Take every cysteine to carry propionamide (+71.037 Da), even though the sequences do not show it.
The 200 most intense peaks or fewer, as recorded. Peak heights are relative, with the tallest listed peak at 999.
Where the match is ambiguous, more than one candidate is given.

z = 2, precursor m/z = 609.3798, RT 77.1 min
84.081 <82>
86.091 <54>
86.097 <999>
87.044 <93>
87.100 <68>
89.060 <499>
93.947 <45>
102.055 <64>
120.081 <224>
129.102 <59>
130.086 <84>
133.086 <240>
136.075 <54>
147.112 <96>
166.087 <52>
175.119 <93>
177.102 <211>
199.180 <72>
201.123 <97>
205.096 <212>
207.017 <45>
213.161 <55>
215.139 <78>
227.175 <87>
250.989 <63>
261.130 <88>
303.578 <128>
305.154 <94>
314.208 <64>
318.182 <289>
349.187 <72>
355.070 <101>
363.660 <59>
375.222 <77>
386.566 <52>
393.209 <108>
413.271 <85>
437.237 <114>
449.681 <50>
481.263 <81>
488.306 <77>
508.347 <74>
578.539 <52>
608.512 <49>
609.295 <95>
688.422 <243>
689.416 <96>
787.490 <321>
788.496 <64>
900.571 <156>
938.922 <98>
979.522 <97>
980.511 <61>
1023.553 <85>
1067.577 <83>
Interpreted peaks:
* 84.08 = Imm-K-NH3
* 86.10 = Imm-L/I
* 87.10 = Imm-L/I M+1
* 102.06 = Imm-E
* 120.08 = Imm-F
* 129.10 = y1-H2O
* 130.09 = y1-NH3
* 147.11 = y1
* 177.10 = a2
* 199.18 = internal IL-CO
* 201.12 = internal VT
* 205.10 = b2
* 213.16 = internal LV
* 227.18 = internal IL
* 314.21 = internal LVT
* 318.18 = b3
* 375.22 = y3
* 413.27 = internal LVTV
* 488.31 = y4
* 688.42 = y6
* 787.49 = y7
* 788.50 = y7 M+1
* 900.57 = y8
Proposed peptide: GFILVTVLVEK
Estimated confidence: very high, 99%
Other candidates: n/a
Chemical formula: C59H100N12O15; Share of listed intensity explained: 55%; Backbone bonds with an ion: 7 of 10; Source protein: Indoleamine 2,3-dioxygenase 2 (IDO2, E1BPE1); Precursor neutral mass: 1216.745 Da; Stretches of unproven order: G1-F2, T6-V7, V9-E10

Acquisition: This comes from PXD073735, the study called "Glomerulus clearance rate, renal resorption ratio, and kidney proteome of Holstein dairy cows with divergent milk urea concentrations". The sample under study is from Bos taurus. The sample: strain: German Holstein; material: kidney cortex and medulla; medium: total mixed ration, 15% crude protein. Digestion was done with trypsin. The mass spectrometer used for acquisition was Q Exactive HF.